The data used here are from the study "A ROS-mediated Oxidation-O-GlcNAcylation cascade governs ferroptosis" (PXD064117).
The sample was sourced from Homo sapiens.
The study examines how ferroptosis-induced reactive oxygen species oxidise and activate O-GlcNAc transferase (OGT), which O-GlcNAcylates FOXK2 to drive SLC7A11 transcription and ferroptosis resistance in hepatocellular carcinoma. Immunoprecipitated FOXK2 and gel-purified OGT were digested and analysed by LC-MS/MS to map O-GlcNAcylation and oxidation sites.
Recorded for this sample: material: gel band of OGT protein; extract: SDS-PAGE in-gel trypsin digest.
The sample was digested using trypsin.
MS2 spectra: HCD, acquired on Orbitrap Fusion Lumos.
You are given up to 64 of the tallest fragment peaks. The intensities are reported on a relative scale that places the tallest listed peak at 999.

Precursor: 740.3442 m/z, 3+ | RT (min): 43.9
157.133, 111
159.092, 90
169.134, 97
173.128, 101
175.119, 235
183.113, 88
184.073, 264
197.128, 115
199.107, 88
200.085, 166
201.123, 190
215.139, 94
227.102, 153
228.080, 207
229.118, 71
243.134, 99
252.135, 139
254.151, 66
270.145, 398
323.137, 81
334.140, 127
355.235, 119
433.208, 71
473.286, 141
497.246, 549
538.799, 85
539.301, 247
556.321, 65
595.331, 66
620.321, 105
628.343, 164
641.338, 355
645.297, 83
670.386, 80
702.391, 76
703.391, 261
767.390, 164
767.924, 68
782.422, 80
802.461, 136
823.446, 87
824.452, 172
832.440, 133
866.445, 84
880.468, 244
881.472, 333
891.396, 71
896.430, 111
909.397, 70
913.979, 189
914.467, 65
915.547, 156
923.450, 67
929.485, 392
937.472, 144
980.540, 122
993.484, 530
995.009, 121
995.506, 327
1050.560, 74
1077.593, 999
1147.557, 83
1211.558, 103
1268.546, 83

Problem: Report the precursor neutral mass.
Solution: Taking the proton mass 1.00728 off the m/z and then multiplying by 3 gives 2218.011 Da.

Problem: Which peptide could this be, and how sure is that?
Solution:
- ADFVLM(+15.99)DTVSMPEFM(+15.99)ANLR: high

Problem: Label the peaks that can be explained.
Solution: y1+ (175.12) | b3+ (334.14) | b4+ (433.21) | y4+ (473.29) | y8++ (497.25) | y5-CH4SO+ (556.32) | y5+ (620.32) | y6-CH4SO+ (703.39) | y6+ (767.39) | b8-H2O+ (891.40) | y7+ (896.43) | b8+ (909.40) | y8-CH4SO+ (929.49) | y8+ (993.48) | y10-CH4SO+ (1147.56) | y10+ (1211.56)

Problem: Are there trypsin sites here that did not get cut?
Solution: No.

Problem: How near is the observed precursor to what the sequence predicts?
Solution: Theory gives m/z 740.3442; the error is then 0.0 ppm.

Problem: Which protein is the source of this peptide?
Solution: Unconventional myosin-Id (MYO1D, O94832), residues 12 to 30.

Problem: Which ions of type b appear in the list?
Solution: b3, b4 and b8.